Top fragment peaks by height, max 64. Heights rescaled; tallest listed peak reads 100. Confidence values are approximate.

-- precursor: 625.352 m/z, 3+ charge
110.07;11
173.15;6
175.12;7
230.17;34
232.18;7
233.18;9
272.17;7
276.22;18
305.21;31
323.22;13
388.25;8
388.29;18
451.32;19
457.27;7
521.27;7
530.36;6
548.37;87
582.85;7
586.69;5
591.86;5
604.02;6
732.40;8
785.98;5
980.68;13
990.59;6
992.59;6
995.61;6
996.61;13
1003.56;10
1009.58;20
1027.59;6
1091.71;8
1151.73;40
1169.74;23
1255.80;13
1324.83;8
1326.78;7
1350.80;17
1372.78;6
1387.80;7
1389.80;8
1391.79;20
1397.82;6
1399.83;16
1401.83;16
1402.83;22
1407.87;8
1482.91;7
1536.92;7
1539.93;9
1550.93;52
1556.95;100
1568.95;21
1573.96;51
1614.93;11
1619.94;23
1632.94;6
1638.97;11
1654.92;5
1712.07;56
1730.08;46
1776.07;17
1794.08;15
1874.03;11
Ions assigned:
451.32,y1 +K[+304.2071]
548.37,y2 +P
980.68,y3 +K[+304.2071]
1255.80,y5 +FQ
530.36,y2-H2O
1091.71,y4-NH3
1324.83,y6-H3PO4
521.27,b2-H3PO4
604.02,parent-CH4SO+++
305.21,tag ion
Best match: [+304.2071]-M[+15.9949]S[+79.9663]FQK[+304.2071]PK[+304.2071]
Assignment confidence: fairly confident
Alternatives: none in contention
Formula: C63[13C]21H140N13[15N]6O23PS
Backbone bonds with an ion: 4 of 6
From protein: Oxidation resistance protein 1 (OXR1, Q8N573)
Protein positions: 90-96
Species: Homo sapiens
Precursor neutral mass: 1873.034 Da
Residues whose order the peaks leave open: M1-S2, F3-Q4

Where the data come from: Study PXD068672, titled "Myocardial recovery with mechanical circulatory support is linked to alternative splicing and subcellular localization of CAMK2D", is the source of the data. The sample analysed here came from Homo sapiens. The study looks for molecular signatures of myocardial recovery after left ventricular assist device (LVAD) support in heart failure. Paired pre- and post-LVAD left ventricular samples from responders and non-responders, plus non-failing control hearts, were profiled by TMTpro quantitative proteomics and phosphoproteomics. Proteins were digested with trypsin. The spectra were recorded on Q Exactive HF-X. Multiply charged fragments may be listed at their singly charged m/z, since the data were charge-deconvoluted.